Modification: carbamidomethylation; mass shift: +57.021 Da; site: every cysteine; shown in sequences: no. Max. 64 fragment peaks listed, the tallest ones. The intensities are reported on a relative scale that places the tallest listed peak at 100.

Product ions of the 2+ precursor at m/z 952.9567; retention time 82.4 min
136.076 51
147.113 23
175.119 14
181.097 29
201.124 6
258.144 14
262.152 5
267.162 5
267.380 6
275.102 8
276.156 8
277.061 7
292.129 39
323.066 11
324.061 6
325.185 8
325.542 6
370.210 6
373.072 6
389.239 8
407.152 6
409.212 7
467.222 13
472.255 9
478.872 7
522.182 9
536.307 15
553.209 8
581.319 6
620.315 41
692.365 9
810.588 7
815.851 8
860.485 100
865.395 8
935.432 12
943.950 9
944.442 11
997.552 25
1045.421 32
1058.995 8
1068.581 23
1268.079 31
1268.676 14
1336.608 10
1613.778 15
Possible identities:
1. YQDDN(+0.98)SLAHPNLFIEK [0.99]
Precursor error: +1.9 ppm
Cleavages seen: 10 of 15
From protein: Serine/Arginine-related protein 53 (RSRC1, Q96IZ7)
Location: 294-309
Precursor neutral mass: 1903.899 Da
Peak assignments: 136.076 immonium Y; 147.113 y1; 201.124 int. SL; 258.144 y2-18; 275.102 b2-17; 276.156 y2; 292.129 b2; 325.185 int. PNL; 389.239 y3; 407.152 b3; 472.255 int. PNLF; 522.182 b4; 536.307 y4; 692.365 y12(2+); 860.485 y7; 943.950 p-18(2+); 944.442 p-17(2+); 997.552 y8; 1045.421 b9; 1068.581 y9; 1613.778 y14

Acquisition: Sample: Homo sapiens. The sample: strain: LoVo. Peptides were produced with trypsin as the protease. Peptide fragmentation: HCD.